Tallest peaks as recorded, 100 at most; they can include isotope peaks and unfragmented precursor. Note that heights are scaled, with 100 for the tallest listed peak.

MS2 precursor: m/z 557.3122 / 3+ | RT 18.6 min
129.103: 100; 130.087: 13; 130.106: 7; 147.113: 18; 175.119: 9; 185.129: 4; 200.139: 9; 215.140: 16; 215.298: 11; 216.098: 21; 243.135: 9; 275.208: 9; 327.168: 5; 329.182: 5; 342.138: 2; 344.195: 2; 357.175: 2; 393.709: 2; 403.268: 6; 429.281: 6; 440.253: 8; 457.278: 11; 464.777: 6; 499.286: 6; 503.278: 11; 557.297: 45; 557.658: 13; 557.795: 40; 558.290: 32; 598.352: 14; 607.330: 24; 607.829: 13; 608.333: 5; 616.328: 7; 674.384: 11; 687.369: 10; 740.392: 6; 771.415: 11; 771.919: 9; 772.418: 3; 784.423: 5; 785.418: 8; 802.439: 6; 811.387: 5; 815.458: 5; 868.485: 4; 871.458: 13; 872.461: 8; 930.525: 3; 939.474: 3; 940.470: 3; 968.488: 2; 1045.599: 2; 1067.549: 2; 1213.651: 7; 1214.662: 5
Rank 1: KTNIPADKQDGVKQK
Conf.: near certain, 99%
Formula: C71H124N22O24 | Monoisotopic mass: 1668.9159 Da | Precursor error: -0.7 ppm | Intensity explained: 48% | Bond coverage: 8 of 14 | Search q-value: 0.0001 | Protein's organism: Mus musculus
Peak assignments: [(129.10, "y1-H2O"), (607.33, "y11++"), (147.11, "y1"), (130.09, "y1-NH3"), (607.83, "y11++ iso1"), (457.28, "b4"), (771.42, "y14++"), (674.38, "y6"), (771.92, "y14++ iso1"), (440.25, "b4-NH3"), (785.42, "y7-NH3"), (130.11, "y1-H2O iso1"), (1213.65, "y11"), (403.27, "y3"), (740.39, "b7"), (802.44, "y7"), (429.28, "a4"), (329.18, "y6-NH3++"), (327.17, "b3-NH3"), (1214.66, "y11 iso1"), (784.42, "y7-H2O"), (608.33, "y11++ iso2"), (868.49, "b8"), (772.42, "y14++ iso2"), (930.53, "y8"), (344.20, "b3")]

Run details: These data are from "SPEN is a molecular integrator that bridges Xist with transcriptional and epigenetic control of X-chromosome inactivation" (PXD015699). Origin (species): Mus musculus. Recorded for this sample: material: nuclear extract; extract: GFP-trap immunoprecipitate. The digesting enzyme was trypsin. Precursors were fragmented using HCD; instrument: Q Exactive HF-X.